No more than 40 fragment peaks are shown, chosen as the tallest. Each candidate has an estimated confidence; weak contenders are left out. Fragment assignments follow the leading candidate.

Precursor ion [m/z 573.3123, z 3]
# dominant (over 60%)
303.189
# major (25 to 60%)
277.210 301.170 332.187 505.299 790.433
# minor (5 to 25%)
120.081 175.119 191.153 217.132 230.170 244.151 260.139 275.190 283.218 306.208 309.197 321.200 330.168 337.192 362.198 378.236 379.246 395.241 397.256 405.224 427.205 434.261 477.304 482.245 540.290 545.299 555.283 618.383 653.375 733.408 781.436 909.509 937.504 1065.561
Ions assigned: imm F at 120.081, y1 at 175.119, tag ion at 230.170, y3 at 427.205, b2 at 434.261, a3 at 477.304, b3 at 505.299, y4 at 540.290, b4 at 618.383, y5 at 653.375, b5 at 733.408, y6 at 781.436, b6 at 790.433, a7 at 909.509, b7 at 937.504, b8 at 1065.561
Potential peptides:
* [TMT6plex]-FGALN[Deamidated]GFQILHDR | confident
Mods: a TMT 6/10/11-plex tag on the N-terminus and deamidation on N5
Molecular formula: C76[13C]4H121N20[15N]O21
Calculated mass: 1716.9150 Da
Intensity explained: 31%
Species: Canis lupus
Measured neutral mass: 1716.915 Da

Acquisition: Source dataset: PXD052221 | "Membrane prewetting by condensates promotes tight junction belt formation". Organism of origin: Canis lupus familiaris. Conditions of this sample: strain: MDCK-II. Peptides were generated by digestion with trypsin. Measurements were performed with Orbitrap Fusion Lumos as the instrument.